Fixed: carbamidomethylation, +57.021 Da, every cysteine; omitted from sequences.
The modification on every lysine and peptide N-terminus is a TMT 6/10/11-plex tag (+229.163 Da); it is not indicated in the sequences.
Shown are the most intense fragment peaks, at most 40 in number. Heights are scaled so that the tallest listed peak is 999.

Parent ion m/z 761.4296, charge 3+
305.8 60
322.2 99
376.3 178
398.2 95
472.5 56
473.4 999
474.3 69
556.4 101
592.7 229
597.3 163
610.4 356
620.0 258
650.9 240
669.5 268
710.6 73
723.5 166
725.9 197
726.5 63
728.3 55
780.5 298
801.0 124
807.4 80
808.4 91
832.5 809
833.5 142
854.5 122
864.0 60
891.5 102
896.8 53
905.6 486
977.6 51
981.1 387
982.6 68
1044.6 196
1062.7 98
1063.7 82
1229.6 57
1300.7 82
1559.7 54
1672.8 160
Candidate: VQVLYPDGQAQMIHPK (confidence 99%)
Chemical formula: C98[13C]8H170N24[15N]2O27S
Theoretical neutral mass: 2281.2659 Da
Precursor mass error: +0.5 ppm
Share of listed intensity explained: 76%
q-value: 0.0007
From protein: Integrator complex subunit 4 (INTS4, Q96HW7)
Residues: 863-878
Protein's organism: Homo sapiens
Neutral mass: 2281.267 Da
Residues whose order the peaks leave open: Q2-V3, P6-D7, G8-Q9
Fragment assignments: 305.8 = y3²⁺; 376.3 = y1; 473.4 = y2; 474.3 = y2 13C; 556.4 = b3; 610.4 = y3; 620.0 = y9²⁺; 650.9 = b10²⁺; 669.5 = b4; 723.5 = y4; 725.9 = y11²⁺; 780.5 = b12²⁺; 807.4 = y12²⁺; 832.5 = b5; 833.5 = b5 13C; 854.5 = y5; 864.0 = y13²⁺; 905.6 = b14²⁺; 977.6 = y15²⁺; 982.6 = y6; 1044.6 = b7; 1229.6 = b9; 1300.7 = b10; 1559.7 = b12; 1672.8 = b13

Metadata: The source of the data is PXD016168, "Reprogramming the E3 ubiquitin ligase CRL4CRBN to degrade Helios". The sample was prepared from Homo sapiens. Conditions of this sample: run type: fraction series; strain: Jurkat; material: cells; health: T-cell acute lymphoblastic leukemia cell line; time: 4 hours; tmt channels: vehicle (DMSO) x3, ALV1 1 µM, ALV2 1 µM; fraction: 6. The digestion used trypsin. Instrument: Orbitrap Fusion Lumos, CID. Fragment m/z values are accurate only to about 0.5.